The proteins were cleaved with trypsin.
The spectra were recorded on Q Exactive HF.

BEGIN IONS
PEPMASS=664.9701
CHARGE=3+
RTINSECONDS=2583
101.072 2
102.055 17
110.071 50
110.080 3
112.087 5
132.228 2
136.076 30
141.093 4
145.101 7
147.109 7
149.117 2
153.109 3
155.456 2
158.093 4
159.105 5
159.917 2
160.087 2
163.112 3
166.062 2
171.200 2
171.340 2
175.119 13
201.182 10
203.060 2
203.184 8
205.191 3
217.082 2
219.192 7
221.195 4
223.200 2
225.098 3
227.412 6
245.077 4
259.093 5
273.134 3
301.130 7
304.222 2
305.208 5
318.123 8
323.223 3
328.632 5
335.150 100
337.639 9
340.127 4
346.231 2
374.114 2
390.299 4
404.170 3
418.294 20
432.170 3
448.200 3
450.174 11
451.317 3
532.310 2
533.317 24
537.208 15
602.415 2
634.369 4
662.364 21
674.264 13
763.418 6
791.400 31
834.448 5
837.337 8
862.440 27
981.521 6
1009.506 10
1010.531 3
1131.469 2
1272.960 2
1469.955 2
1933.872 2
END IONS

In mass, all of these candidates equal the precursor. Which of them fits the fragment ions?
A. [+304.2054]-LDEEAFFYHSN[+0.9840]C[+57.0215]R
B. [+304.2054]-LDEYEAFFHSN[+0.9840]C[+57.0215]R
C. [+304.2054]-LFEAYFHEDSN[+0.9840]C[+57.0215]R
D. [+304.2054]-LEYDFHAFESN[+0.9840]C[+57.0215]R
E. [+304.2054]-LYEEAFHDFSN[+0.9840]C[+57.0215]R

A.

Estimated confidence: high
Peak labels: 175.12 is y1 +R, 335.15 is y2 +C[+57.0215], 450.17 is y3 +N[+0.9840], 537.21 is y4 +S, 674.26 is y5 +H, 337.64 is y5^2, 837.34 is y6 +Y, 1131.47 is y8 +FF, 418.29 is b1 +[+304.2054]-L, 533.32 is b2 +D, 662.36 is b3 +E, 791.40 is b4 +E, 862.44 is b5 +A, 1009.51 is b6 +F, 158.09 is y1-NH3, 318.12 is y2-NH3, 217.08 is y3-NH3^2, 328.63 is y5-H2O^2, 390.30 is a1, 634.37 is a3, 834.45 is a5, 981.52 is a6, 225.10 is int HS, 245.08 is int DE, 259.09 is int EE, 273.13 is int YH-CO, 301.13 is int YH, 340.13 is int HSN[+0.9840], 102.06 is imm. E, 110.07 is imm. H, 112.09 is imm. R-NH3, 136.08 is imm. Y